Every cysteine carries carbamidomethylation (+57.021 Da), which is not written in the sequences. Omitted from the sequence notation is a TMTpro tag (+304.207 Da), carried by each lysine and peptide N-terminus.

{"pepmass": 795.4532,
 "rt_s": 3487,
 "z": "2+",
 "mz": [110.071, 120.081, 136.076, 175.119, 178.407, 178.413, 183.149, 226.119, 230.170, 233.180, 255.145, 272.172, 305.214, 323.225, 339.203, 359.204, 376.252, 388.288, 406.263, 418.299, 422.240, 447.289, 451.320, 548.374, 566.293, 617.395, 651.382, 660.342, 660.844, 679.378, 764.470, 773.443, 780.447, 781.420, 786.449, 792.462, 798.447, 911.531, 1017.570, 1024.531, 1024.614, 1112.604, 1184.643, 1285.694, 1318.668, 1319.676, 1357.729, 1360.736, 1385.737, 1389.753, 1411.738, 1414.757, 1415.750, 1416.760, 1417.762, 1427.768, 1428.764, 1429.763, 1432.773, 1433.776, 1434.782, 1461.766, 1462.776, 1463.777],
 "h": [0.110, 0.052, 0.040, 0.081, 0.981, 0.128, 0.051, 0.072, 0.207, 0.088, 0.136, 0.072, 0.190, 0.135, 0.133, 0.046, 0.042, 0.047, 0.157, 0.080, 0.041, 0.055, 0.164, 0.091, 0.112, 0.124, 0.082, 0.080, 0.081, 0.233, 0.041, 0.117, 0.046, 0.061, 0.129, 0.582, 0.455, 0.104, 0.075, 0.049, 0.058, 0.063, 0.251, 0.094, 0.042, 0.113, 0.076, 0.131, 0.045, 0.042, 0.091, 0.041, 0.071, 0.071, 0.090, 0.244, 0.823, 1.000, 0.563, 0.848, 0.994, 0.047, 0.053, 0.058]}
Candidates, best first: {"TCLLPQLTSPR": 0.99}
Mods: only the fixed ones
Formula: C63[13C]7H121N17[15N]2O20S
Precursor error: -0.8 ppm
Share of listed intensity explained: 26%
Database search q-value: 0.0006
From protein: Cullin-associated NEDD8-dissociated protein 1 (CAND1, Q86VP6)
Protein positions: 178-188
Species: Homo sapiens
Neutral mass: 1588.892 Da
Residues the ladder does not order: P5-Q6, L7-T8
Interpreted peaks:
y1	175.12
y2-NH3	255.15
y2	272.17
whole tag	305.21
int. LPQ	339.20
y3	359.20
b1	406.26
b2	566.29
a3	651.38
b3	679.38
a4	764.47
y7-NH3	781.42
precursor-H2O^2+	786.45
b4	792.46
y7	798.45
y8	911.53
b6	1017.57
y9	1024.61
y10	1184.64

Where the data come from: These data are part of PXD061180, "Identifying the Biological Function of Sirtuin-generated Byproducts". Sample: Homo sapiens. Recorded for this sample: strain: HCT116; material: cell lysate; extract: soluble fraction after 48-58 °C heat gradient; multiplexed treatments: water control, O-acetyl-ADP-ribose, ADP-ribose, nicotinamide, NAD, AMP (1 mM each). Digestion was done with trypsin. Precursors were fragmented using HCD; instrument: Orbitrap Fusion Lumos.